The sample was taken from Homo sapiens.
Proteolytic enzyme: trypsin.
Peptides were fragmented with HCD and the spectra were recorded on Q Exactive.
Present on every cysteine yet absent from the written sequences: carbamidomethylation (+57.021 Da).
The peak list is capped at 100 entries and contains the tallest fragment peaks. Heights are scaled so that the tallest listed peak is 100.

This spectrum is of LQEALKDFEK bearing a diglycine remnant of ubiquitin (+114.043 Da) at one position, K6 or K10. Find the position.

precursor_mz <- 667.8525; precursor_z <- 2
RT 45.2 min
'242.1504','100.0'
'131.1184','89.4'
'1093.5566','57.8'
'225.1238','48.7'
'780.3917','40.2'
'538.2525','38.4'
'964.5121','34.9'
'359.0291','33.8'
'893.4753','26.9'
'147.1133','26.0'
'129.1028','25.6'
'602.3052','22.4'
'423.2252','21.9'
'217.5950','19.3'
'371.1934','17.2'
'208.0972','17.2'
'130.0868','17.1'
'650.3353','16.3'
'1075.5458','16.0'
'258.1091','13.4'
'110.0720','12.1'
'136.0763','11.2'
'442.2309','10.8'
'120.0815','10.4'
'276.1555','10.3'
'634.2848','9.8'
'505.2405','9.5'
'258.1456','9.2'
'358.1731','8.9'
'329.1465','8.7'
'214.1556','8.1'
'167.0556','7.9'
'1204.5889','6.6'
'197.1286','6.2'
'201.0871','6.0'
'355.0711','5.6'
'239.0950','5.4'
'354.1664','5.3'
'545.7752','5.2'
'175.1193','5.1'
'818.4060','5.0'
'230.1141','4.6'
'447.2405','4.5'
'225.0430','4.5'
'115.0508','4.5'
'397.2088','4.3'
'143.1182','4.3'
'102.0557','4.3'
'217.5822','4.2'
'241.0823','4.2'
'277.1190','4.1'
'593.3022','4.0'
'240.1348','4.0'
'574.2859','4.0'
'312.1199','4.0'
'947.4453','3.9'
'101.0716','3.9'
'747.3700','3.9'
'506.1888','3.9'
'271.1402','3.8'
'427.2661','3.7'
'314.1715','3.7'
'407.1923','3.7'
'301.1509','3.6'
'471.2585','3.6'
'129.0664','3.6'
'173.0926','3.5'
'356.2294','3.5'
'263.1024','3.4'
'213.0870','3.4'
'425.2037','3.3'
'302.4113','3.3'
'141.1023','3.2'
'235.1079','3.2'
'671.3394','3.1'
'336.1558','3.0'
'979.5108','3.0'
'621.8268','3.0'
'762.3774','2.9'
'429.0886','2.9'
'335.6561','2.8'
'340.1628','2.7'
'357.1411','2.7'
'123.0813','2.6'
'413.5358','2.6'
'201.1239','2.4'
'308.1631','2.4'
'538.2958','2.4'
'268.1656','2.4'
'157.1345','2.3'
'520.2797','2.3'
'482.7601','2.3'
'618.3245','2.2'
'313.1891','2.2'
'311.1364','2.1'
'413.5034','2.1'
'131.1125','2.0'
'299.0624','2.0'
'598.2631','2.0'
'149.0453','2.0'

With the modification on K6 there is a fit to y1 at 147.1133, y3 at 423.2252 and y4 at 538.2525; with it on K10 there is not. K6 carries the modification: LQEALK(+114.04)DFEK.

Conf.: 0.99
Peak annotations: 147.1133 is y1, 276.1555 is y2, 423.2252 is y3, 538.2525 is y4, 780.3917 is y5, 893.4753 is y6, 447.2405 is y6²⁺, 964.5121 is y7, 482.7601 is y7²⁺, 1093.5566 is y8, 242.1504 is b2, 371.1934 is b3, 442.2309 is b4, 129.1028 is y1-H2O, 130.0868 is y1-NH3, 258.1456 is y2-H2O, 762.3774 is y5-H2O, 1075.5458 is y8-H2O, 1204.5889 is y9-NH3, 602.3052 is y9-H2O²⁺, 225.1238 is b2-NH3, 354.1664 is b3-NH3, 425.2037 is b4-NH3, 214.1556 is a2, 173.0926 is EA-CO internal, 201.0871 is EA internal, 230.1141 is QE-CO internal, 235.1079 is DF-CO internal, 258.1091 is QE internal, 263.1024 is DF internal, 277.1190 is FE internal, 311.1364 is QEA-H2O internal, 314.1715 is EAL internal, 329.1465 is QEA internal, 356.2294 is LK(+114.04) internal, 358.1731 is K(+114.04)D internal, 427.2661 is ALK(+114.04) internal, 471.2585 is LK(+114.04)D internal, 505.2405 is K(+114.04)DF internal, 618.3245 is LK(+114.04)DF internal, 634.2848 is K(+114.04)DFE internal, 101.0716 is Q immonium, 102.0557 is E immonium, 120.0815 is F immonium